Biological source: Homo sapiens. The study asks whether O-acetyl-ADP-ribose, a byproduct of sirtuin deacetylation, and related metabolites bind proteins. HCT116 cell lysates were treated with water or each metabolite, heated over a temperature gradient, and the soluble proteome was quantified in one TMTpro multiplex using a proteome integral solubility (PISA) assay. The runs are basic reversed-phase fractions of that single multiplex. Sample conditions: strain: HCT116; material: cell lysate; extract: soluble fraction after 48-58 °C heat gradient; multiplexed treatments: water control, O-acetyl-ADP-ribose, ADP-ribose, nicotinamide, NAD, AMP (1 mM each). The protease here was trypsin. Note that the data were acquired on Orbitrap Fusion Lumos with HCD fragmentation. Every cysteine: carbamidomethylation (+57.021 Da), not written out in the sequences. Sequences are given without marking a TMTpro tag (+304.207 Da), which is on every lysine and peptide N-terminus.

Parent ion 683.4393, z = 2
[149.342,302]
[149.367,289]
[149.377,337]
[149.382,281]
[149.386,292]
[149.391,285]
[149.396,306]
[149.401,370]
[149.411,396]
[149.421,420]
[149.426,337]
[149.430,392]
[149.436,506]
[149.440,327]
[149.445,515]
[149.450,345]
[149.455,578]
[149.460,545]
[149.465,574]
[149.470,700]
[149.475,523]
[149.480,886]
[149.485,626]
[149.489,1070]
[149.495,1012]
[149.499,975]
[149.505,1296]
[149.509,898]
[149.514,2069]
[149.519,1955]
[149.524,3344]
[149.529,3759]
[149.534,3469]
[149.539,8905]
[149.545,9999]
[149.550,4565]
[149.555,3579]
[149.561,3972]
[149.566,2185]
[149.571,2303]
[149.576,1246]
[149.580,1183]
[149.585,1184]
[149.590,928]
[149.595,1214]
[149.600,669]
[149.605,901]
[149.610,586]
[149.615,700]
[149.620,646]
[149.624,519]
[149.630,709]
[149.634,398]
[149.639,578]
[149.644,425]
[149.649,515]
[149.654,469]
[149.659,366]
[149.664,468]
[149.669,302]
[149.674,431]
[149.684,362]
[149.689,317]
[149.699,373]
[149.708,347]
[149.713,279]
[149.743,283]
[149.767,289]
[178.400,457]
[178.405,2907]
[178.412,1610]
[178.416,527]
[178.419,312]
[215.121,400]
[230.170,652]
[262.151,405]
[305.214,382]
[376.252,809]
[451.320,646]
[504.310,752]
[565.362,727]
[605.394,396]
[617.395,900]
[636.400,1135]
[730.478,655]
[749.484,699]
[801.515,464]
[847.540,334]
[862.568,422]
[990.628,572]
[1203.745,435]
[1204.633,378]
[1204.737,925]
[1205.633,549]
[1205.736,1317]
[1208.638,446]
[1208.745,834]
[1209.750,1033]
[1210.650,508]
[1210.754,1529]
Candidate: AGAIIAGGK (likely)
Fragment assignments: y1 +K 451.32 | y3 +GG 565.36 | y4 +A 636.40 | y5 +I 749.48 | y6 +I 862.57 | y8 +GA 990.63 | b1 +A 376.25 | b3 +GA 504.31 | b4 +I 617.40 | b5 +I 730.48 | b6 +A 801.52 | cleaved tag 305.21